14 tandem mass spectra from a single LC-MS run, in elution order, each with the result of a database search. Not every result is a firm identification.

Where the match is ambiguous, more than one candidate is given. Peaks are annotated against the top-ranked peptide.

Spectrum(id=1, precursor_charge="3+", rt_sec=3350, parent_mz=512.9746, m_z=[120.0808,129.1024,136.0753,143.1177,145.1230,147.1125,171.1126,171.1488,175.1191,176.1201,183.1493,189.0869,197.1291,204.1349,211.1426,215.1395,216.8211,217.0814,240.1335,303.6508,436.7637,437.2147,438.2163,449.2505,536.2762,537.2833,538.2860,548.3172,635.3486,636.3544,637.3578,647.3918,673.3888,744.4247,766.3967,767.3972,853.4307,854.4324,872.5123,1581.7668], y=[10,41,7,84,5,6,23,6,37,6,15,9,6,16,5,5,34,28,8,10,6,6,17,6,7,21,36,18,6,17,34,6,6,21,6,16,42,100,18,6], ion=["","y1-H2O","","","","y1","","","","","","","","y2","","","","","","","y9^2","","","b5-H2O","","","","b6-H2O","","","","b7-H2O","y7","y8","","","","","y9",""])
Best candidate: QGAPIVVKADGLALGK (90%)
Explained intensity: 19%
Bond coverage: 5 of 15

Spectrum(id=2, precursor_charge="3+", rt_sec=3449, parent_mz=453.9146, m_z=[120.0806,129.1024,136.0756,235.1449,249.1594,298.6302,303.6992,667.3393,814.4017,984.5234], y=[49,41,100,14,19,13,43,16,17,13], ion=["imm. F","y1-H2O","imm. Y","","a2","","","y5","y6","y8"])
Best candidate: LYVGLFYNKDK (90%)
Explained intensity: 78%
Bond coverage: 3 of 10

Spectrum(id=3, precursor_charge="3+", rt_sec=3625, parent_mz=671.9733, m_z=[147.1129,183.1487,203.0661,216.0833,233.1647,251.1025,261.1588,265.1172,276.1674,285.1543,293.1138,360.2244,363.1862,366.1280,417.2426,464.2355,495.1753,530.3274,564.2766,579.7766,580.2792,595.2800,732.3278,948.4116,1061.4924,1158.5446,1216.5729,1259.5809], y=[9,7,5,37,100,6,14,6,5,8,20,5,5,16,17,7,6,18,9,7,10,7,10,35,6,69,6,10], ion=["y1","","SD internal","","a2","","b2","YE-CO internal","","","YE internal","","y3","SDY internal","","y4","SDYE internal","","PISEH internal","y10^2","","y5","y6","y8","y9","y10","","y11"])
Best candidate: FISDYETPISEHMTSEK (99%)
Explained intensity: 74%
Bond coverage: 10 of 16

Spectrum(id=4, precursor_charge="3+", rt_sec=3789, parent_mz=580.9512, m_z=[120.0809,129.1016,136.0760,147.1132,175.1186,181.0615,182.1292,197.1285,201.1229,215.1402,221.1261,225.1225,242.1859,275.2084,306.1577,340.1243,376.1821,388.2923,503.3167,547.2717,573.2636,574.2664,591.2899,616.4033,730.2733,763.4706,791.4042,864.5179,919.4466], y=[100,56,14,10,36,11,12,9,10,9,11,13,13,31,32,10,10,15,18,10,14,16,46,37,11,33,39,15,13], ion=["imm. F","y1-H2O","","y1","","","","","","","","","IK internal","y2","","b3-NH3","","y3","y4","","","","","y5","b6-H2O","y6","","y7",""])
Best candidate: QNNFEDETFLDIKK (99%)
Explained intensity: 53%
Bond coverage: 7 of 13

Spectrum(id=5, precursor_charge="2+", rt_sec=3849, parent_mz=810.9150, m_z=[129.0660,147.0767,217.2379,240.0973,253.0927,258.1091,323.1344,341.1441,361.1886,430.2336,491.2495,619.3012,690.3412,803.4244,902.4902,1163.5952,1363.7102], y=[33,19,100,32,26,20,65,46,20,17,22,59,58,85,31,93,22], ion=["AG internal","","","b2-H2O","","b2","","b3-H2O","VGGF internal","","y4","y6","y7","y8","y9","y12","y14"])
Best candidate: EQTVGGFVLAGASQEK (90%)
Explained intensity: 70%
Bond coverage: 7 of 15

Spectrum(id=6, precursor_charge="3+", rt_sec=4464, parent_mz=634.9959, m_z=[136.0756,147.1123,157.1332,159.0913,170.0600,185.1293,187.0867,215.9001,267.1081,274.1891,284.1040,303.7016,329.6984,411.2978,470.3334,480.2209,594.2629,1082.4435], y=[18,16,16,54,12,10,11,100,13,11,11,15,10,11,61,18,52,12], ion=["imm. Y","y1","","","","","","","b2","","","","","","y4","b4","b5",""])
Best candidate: HENVNLTSGFNGYPLLK (90%)
Explained intensity: 39%
Bond coverage: 5 of 16

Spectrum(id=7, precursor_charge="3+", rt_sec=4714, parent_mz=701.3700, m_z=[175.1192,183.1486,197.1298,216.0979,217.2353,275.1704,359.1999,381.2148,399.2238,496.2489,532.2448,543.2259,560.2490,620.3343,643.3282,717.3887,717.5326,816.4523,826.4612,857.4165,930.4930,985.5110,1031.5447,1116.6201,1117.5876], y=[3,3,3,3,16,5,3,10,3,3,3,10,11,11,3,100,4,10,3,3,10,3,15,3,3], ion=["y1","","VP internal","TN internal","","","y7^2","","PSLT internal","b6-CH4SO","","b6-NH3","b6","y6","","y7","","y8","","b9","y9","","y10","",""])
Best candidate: ANAM(ox)GVPSLTITNVPGSTLSR (90%)
Explained intensity: 77%
Bond coverage: 8 of 20

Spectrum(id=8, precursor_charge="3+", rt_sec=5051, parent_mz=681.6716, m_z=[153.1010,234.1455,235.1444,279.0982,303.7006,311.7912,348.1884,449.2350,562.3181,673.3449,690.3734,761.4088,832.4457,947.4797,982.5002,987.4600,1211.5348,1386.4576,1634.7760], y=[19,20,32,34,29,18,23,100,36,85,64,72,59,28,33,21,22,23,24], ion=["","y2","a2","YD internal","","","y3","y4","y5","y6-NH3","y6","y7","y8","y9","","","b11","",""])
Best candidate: YVNDLGLSAYDAAQLTNSK (90%)
Explained intensity: 78%
Bond coverage: 8 of 18

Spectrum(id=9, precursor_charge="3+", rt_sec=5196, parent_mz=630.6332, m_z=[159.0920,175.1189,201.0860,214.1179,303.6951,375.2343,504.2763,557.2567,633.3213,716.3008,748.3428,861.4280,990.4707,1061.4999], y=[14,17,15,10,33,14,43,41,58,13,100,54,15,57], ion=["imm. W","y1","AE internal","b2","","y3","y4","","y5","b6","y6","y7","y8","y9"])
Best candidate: VNDWNSIAEIDEESIR (99%)
Explained intensity: 85%
Bond coverage: 10 of 15

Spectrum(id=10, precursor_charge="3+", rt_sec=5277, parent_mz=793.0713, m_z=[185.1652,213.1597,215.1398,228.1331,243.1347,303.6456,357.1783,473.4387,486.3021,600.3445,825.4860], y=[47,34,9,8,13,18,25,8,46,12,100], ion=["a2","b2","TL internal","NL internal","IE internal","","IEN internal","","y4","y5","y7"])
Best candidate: LVIENLEDSYNFDPKNPTLR (60%)

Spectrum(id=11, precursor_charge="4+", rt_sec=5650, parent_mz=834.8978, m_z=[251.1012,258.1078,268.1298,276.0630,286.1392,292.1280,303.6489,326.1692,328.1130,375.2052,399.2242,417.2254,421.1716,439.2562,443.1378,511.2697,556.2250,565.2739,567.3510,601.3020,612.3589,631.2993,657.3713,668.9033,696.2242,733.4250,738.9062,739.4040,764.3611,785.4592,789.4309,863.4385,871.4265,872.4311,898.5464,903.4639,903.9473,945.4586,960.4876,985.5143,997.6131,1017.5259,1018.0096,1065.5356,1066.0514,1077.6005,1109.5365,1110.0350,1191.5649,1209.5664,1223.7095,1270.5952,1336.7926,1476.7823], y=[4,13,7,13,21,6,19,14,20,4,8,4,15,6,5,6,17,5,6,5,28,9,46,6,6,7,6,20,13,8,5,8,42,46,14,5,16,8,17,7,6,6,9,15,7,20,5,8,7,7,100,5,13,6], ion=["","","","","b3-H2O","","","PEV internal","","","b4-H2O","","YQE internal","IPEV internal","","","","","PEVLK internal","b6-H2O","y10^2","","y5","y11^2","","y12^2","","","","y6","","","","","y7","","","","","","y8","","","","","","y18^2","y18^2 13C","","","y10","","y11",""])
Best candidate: TTTIMASYSYGEDC(cam)YQEIPEVLKPYHIK (90%)
Explained intensity: 44%
Bond coverage: 8 of 27

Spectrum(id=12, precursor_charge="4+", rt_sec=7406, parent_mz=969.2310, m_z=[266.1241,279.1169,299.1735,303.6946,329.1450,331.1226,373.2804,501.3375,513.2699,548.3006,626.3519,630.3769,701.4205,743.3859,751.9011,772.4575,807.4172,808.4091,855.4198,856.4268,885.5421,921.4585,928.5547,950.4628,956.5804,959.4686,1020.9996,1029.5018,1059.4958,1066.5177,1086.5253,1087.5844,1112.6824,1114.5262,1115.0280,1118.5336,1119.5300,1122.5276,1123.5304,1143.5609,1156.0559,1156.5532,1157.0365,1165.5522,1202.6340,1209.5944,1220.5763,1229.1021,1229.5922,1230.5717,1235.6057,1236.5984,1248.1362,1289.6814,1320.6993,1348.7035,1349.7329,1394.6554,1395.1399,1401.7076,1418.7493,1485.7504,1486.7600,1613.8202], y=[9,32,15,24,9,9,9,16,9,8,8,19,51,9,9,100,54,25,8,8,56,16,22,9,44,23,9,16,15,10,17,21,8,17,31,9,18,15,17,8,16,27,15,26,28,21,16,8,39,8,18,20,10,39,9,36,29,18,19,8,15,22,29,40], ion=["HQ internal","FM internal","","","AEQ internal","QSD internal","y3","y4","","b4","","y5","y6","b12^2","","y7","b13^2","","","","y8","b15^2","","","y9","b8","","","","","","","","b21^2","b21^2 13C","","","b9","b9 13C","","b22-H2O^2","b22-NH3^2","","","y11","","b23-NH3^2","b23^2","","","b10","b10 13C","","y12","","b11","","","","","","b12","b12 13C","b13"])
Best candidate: RFMLPNAEYLIHQPMGGTGGGTQQSDMAIAAEQLLK (99%)
Explained intensity: 63%
Bond coverage: 19 of 35

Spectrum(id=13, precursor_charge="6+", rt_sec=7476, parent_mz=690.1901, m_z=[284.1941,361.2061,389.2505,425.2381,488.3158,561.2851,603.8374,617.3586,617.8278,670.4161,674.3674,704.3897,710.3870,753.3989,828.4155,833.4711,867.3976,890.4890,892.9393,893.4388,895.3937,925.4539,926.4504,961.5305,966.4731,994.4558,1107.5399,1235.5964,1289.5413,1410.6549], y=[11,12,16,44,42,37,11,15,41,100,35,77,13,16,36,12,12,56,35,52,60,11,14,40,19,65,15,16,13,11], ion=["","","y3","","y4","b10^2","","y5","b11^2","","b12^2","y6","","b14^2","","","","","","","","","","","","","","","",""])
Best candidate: KSVRHPETGEIIASPDTLITEDMAHYIAEAGVSEVTIR (60%)

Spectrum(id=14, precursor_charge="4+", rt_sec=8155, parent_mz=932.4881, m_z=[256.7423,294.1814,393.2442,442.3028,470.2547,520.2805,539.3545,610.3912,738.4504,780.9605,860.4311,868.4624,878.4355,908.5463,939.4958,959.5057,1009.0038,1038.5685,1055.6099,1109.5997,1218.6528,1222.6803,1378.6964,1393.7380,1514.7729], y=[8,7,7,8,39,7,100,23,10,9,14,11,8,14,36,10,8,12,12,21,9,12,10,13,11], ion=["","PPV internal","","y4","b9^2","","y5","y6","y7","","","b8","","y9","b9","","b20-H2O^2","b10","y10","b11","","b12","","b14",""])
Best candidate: RQLGVDAQAVALGNPNEETAFVLDYFGIQAPPVVK (90%)
Explained intensity: 78%
Bond coverage: 12 of 34

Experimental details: The specimen is from Streptococcus mutans serotype C. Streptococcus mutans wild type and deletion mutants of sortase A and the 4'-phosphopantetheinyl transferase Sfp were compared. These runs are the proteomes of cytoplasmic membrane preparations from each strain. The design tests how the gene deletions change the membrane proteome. Digestion: trypsin. Acquired on Q Exactive HF.